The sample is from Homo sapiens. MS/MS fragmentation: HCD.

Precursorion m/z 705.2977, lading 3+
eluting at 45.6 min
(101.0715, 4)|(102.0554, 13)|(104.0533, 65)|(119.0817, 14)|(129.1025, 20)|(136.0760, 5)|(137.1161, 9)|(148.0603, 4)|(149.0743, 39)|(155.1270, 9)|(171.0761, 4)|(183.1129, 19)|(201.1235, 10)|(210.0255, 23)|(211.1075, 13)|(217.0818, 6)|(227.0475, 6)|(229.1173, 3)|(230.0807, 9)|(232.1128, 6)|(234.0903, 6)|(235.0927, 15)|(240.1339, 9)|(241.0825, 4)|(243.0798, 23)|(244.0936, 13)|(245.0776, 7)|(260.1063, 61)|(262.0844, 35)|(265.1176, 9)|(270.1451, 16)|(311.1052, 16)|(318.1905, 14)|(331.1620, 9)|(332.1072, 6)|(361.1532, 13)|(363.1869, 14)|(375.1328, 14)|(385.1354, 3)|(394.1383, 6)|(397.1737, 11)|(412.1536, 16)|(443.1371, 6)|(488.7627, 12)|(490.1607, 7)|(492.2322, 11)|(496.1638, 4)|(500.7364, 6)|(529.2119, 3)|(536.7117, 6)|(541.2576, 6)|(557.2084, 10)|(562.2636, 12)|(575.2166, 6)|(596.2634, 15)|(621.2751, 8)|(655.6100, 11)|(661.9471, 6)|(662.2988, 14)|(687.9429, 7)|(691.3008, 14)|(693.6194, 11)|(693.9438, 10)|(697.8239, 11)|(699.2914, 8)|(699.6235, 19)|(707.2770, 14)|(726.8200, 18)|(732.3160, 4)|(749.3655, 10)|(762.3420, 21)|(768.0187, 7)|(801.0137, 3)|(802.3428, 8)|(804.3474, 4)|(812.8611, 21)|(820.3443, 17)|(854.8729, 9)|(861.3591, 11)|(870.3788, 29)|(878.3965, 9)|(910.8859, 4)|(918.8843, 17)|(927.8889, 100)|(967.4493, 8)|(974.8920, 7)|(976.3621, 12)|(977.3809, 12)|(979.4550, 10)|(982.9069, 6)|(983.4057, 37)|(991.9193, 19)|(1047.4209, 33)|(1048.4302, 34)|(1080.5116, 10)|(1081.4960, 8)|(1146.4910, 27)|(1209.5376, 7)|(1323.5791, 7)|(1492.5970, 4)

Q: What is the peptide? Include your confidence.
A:
  MQN(+0.98)DTAENETTEKEEKSE (very high, 99%)

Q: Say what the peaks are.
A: 101.0715 (Q immonium) | 102.0554 (E immonium) | 104.0533 (M immonium) | 148.0603 (y1) | 217.0818 (y2-18) | 232.1128 (a2) | 235.0927 (y2) | 243.0798 (b2-17) | 244.0936 (internal QN(+0.98)) | 260.1063 (b2) | 332.1072 (internal N(+0.98)DT) | 363.1869 (y3) | 375.1328 (b3) | 490.1607 (b4) | 492.2322 (y4) | 621.2751 (y5) | 662.2988 (y11^2) | 699.2914 (p-18^3) | 699.6235 (p-17^3) | 726.8200 (y12^2) | 749.3655 (y6) | 762.3420 (y13^2) | 804.3474 (y14-17^2) | 812.8611 (y14^2) | 870.3788 (y15^2) | 918.8843 (y16-18^2) | 927.8889 (y16^2) | 979.4550 (y8) | 982.9069 (y17-18^2) | 983.4057 (y17-17^2) | 991.9193 (y17^2) | 1080.5116 (y9) | 1209.5376 (y10) | 1323.5791 (y11)

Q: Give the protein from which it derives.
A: Caldesmon (CALD1, Q05682), residues 137 to 154.

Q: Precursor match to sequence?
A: The mass error is +3.4 ppm, as the calculated m/z is 705.2953.

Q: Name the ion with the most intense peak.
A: m/z 927.8889 is due to y16^2, that is, the last 16 residues (NDTAENETTEKEEKSE), charge 2+.

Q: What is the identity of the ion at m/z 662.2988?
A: The signal at m/z 662.2988 is annotated y11^2: the last 11 residues (NETTEKEEKSE), charge 2+.